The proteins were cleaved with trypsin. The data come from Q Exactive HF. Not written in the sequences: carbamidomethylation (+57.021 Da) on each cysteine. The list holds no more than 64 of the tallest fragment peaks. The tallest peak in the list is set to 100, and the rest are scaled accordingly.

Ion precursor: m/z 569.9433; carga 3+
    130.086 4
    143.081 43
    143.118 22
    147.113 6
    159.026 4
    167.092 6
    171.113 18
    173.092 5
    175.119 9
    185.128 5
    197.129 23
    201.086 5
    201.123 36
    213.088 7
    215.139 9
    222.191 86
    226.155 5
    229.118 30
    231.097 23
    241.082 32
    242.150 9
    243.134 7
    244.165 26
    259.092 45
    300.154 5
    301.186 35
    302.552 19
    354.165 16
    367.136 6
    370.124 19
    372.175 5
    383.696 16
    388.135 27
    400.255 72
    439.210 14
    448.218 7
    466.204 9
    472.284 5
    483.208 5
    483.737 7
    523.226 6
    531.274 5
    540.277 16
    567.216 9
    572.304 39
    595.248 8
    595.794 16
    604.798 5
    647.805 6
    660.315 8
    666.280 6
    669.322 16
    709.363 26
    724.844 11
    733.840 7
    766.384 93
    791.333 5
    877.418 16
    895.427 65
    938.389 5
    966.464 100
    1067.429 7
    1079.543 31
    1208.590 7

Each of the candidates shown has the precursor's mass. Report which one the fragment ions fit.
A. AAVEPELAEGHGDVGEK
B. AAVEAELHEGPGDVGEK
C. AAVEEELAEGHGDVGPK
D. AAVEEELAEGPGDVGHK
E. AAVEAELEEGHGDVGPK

C, which is AAVEEELAEGHGDVGPK.

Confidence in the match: very strong
Marked peaks:
y1: 147.113
y2: 244.165
y3: 301.186
y4: 400.255
y6: 572.304
y7: 709.363
y8: 766.384
y8^2: 383.696
y9: 895.427
y9^2: 448.218
y10: 966.464
y10^2: 483.737
y11: 1079.543
y11^2: 540.277
y12: 1208.590
y12^2: 604.798
y13^2: 669.322
y14^2: 733.840
b2: 143.081
b3: 242.150
y1-NH3: 130.086
y2-H2O: 226.155
y9-H2O: 877.418
y9-H2O^2: 439.210
y11-H2O^2: 531.274
y12-H2O^2: 595.794
y13-H2O^2: 660.315
int AV-CO: 143.118
int AV: 171.113
int AE-CO: 173.092
int LA: 185.128
int AE: 201.086
int VE-CO: 201.123
int EL-CO: 215.139
int VE: 229.118
int EE-CO: 231.097
int EE-H2O: 241.082
int EL: 243.134
int EE: 259.092
int AVE: 300.154
int EEL-H2O: 354.165
int GHGD: 367.136
int EEE-H2O: 370.124
int EEL: 372.175
int EEE: 388.135